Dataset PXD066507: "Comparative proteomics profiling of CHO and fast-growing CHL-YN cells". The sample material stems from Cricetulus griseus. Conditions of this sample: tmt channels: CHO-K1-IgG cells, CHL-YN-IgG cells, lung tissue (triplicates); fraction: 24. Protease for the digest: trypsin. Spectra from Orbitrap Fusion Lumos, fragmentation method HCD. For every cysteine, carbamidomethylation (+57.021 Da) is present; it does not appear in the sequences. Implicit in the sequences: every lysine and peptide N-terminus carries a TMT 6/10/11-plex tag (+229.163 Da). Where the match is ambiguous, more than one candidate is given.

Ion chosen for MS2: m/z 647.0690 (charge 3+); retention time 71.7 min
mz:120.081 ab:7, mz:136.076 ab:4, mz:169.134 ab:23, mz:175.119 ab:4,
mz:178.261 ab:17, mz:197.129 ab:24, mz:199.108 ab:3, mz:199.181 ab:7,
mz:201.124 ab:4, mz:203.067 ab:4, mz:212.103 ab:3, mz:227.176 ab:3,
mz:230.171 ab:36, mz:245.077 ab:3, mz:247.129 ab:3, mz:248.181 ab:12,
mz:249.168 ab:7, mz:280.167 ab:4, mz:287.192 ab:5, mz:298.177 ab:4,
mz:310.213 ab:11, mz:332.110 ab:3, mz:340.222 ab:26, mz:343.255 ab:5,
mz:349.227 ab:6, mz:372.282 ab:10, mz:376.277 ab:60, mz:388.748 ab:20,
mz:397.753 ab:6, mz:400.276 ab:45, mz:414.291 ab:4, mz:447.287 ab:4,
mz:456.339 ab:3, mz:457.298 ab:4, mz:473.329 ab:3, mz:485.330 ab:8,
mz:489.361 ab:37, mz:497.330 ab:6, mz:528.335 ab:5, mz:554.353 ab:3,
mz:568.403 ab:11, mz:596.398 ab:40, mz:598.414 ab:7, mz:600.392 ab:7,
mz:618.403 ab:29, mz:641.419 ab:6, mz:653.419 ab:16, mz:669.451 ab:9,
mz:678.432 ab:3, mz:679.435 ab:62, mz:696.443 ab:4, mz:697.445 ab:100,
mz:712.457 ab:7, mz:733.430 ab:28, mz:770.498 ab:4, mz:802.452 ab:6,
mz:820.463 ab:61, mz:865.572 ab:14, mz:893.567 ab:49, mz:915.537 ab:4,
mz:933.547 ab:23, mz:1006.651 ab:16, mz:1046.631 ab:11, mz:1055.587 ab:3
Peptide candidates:
* GLPVTPVLLSDELK, probability 99%
Mods: only the fixed ones
Elemental formula: C84[13C]8H157N17[15N]2O25
Monoisotopic mass: 1938.1807 Da
Mass error: +2.3 ppm
Explained intensity: 79%
Backbone bonds with an ion: 12 of 13
Protein: Diphosphomevalonate decarboxylase (Mvd, G3GRT8)
Location: 343-356
Observed mass: 1938.185 Da
Fragment assignments:
ion	m/z
b5	697.445
b5-H2O	679.435
y5	820.463
y1	376.277
b7	893.567
b2	400.276
b4	596.398
y2	489.361
cleaved tag	230.171
y3	618.403
y4	733.430
int(PV)	197.129
y6	933.547
int(PV-CO)	169.134
b8	1006.651
a7	865.572
a4	568.403
int(LPV)	310.213
y7	1046.631
a2	372.282
a5	669.451
y3-H2O	600.392
int(LL-CO)	199.181
y5-H2O	802.452
b3	497.330
b1	287.192
int(PVT)	298.177
int(PVT-H2O)	280.167
int(SD)	203.067
y6-H2O	915.537
int(VT)	201.124
int(SDE)	332.110
int(DE)	245.077
int(TP)	199.108
int(LL)	227.176